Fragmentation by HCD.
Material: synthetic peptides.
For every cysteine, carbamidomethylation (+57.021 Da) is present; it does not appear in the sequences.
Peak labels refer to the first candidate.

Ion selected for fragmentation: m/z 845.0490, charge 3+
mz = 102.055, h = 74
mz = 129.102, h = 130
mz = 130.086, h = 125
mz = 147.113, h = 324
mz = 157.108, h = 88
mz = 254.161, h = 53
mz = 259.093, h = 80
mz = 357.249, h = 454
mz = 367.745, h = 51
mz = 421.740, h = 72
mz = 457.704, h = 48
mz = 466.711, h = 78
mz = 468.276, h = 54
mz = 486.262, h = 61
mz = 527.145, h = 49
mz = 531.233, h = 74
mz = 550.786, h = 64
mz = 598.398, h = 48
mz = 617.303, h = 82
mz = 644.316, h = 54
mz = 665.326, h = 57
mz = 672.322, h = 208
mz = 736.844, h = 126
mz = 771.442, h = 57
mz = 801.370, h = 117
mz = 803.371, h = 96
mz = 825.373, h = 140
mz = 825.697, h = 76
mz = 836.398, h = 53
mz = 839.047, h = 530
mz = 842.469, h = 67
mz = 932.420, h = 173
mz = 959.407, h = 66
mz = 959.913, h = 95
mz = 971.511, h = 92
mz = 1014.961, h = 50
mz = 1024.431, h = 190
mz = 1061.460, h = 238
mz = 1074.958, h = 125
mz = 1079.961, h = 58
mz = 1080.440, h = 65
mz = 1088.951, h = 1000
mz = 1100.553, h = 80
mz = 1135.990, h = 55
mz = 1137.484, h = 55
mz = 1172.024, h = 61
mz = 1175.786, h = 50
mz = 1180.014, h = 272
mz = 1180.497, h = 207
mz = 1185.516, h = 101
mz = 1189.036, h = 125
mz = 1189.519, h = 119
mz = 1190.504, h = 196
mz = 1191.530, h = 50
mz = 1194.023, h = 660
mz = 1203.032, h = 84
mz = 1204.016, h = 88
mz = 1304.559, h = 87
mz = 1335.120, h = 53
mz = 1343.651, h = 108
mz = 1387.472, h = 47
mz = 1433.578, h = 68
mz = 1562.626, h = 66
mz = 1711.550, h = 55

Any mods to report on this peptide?
Modifications to report: none.

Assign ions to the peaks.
{"y1": 147.113, "y3": 357.249, "y6": 771.442, "y7": 842.469, "y7++": 421.740, "y8": 971.511, "y8++": 486.262, "y9": 1100.553, "y9++": 550.786, "y12": 1343.651, "y12++": 672.322, "y13++": 736.844, "y14++": 801.370, "y21++": 1189.036, "b2": 254.161, "b5": 617.303, "b7": 803.371, "b8": 932.420, "b8++": 466.711, "b9": 1061.460, "b9++": 531.233, "b10": 1190.504, "b12": 1304.559, "b13": 1433.578, "b14": 1562.626, "b17++": 959.913, "b18++": 1024.431, "b19++": 1088.951, "b20++": 1137.484, "b21++": 1194.023, "y1-H2O": 129.102, "y1-NH3": 130.086, "y4-H2O": 468.276, "y21-H2O++": 1180.014, "y21-NH3++": 1180.497, "b8-H2O++": 457.704, "b19-H2O++": 1079.961, "b19-NH3++": 1080.440, "b21-NH3++": 1185.516, "parent-H2O+++": 839.047, "internal-EE": 259.093, "immonium E": 102.055}

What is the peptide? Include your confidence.
RPYAEGEEEEGGEEEAREEPLK, very strong

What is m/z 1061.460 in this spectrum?
The signal at m/z 1061.460 is annotated b9: the first 9 residues (RPYAEGEEE), charge 1+.